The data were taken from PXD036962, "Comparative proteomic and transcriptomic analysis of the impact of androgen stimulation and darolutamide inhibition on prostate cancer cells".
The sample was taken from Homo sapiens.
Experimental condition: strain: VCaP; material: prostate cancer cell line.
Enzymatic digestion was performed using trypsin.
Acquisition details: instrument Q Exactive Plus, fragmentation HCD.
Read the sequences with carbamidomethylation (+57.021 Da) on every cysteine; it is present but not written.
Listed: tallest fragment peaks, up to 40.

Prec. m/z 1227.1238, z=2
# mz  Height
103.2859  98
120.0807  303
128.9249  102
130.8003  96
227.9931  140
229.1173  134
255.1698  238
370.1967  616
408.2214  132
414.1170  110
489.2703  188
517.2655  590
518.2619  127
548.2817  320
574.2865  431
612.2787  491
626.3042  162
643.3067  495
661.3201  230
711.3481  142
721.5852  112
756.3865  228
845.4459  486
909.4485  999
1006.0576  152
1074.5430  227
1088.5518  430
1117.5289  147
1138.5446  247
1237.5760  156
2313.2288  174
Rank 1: [Formyl]-LLDFGSLSNLQVTQPTVGM[Oxidation]NFK
Confidence: fairly confident
Modified residues: formylation on the N-terminus and oxidation on M19 | Chemical formula: C109H173N27O35S | Share of listed intensity explained: 79% | Bonds covered: 11 of 21 | Protein match: Small ribosomal subunit protein eS17 (RPS17, P08708) | Measured neutral mass: 2452.233 Da | Order not shown by the fragments: L1-L2, L7-L10, Q11-V12, T13-Q14, P15-T16, G18-M19, N20-K22
Interpreted peaks: imm F at 120.0807 | internal LD at 229.1173 | b2+ at 255.1698 | b3+ at 370.1967 | y3+ at 408.2214 | a4+ at 489.2703 | b4+ at 517.2655 | y5-CH4SO+ at 548.2817 | b5+ at 574.2865 | y5+ at 612.2787 | b6-H2O+ at 643.3067 | b6+ at 661.3201 | y6+ at 711.3481 | b7-H2O+ at 756.3865 | y8-CH4SO+ at 845.4459 | y8+ at 909.4485 | b10+ at 1088.5518 | y10+ at 1138.5446